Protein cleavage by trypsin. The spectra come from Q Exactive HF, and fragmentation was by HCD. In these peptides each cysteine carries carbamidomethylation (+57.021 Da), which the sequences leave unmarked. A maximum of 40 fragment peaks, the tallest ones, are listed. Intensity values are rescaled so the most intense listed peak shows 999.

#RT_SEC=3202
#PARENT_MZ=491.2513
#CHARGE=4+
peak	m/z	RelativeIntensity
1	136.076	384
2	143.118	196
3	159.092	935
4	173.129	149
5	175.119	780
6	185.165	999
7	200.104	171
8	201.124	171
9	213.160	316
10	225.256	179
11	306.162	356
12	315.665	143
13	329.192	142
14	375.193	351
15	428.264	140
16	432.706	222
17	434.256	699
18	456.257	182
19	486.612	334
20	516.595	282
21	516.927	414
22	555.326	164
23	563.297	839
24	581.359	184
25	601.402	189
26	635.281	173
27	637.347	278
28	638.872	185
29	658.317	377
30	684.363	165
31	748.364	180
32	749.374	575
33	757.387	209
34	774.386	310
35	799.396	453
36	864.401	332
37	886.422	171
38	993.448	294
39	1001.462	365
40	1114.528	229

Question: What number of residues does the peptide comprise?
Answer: A total of 16 residues.

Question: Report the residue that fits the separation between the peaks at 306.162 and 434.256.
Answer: Measured gap 128.094 versus residue mass 128.095: a match to lysine (K).

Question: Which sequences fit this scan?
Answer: VLSDVREAVEDWEKMR
Estimated confidence: very strong
Competing matches: none close

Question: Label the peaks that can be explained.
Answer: 159.092 [imm W]; 173.129 [LS-CO internal]; 175.119 [y1]; 185.165 [a2]; 201.124 [LS internal]; 213.160 [b2]; 306.162 [y2]; 375.193 [y5^2+]; 432.706 [y6^2+]; 434.256 [y3]; 456.257 [VREA internal]; 516.595 [y12^3+]; 516.927 [y12^3+ M+1]; 563.297 [y4]; 749.374 [y5]; 774.386 [y12^2+]; 864.401 [y6]; 993.448 [y7]